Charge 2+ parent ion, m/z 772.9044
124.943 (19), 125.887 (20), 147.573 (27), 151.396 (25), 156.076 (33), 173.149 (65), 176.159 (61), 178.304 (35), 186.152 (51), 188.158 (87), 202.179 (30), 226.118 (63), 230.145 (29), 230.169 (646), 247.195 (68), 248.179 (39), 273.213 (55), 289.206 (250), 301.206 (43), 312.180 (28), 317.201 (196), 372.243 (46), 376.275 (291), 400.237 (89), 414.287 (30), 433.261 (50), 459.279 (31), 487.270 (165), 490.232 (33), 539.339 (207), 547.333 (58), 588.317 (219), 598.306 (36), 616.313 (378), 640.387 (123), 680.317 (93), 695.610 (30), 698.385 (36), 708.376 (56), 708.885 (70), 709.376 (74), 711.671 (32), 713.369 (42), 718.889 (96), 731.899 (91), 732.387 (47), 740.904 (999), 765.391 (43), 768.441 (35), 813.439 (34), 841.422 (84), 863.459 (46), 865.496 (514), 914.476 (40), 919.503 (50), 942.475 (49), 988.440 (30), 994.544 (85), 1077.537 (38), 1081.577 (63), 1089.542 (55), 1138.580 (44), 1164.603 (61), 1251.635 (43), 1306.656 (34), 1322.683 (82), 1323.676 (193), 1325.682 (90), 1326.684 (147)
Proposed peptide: (tmt)-SM(ox)SEPQTYK(tmt)
Confidence: almost certain, 99%
Formula: C61[13C]8H111N13[15N]2O22S
Precursor error: -1.0 ppm
Share of listed intensity explained: 62%
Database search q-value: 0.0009
Organism: Mus musculus
Precursor neutral mass: 1543.794 Da
Peptide ends: one end was not made by the enzyme
Order not fixed by the main ion series: none
Interpreted peaks:
- y1, 376.275
- y2, 539.339
- y3, 640.387
- y4, 768.441
- y5, 865.496
- y6, 994.544
- y7, 1081.577
- b1, 317.201
- b4, 680.317
- y8-CH4SO, 1164.603
- b2-CH4SO, 400.237
- b3-CH4SO, 487.270
- b4-CH4SO, 616.313
- b5-CH4SO, 713.369
- b6-CH4SO, 841.422
- b7-CH4SO, 942.475
- a1, 289.206
- prec-CH4SO^2, 740.904
- internal PQTY, 490.232
- intact tag, 230.169

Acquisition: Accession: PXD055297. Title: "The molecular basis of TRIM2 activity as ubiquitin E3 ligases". Organisms in this study: Homo sapiens and Mus musculus. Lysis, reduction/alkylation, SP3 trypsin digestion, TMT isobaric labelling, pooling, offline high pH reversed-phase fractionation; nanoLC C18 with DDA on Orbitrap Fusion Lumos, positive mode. The sample: method: TMT isobaric labelling, high pH reversed-phase fractionation, nanoLC-MS/MS DDA; fraction: fraction 11. Peptides were produced with trypsin as the protease. Fragmentation type: HCD.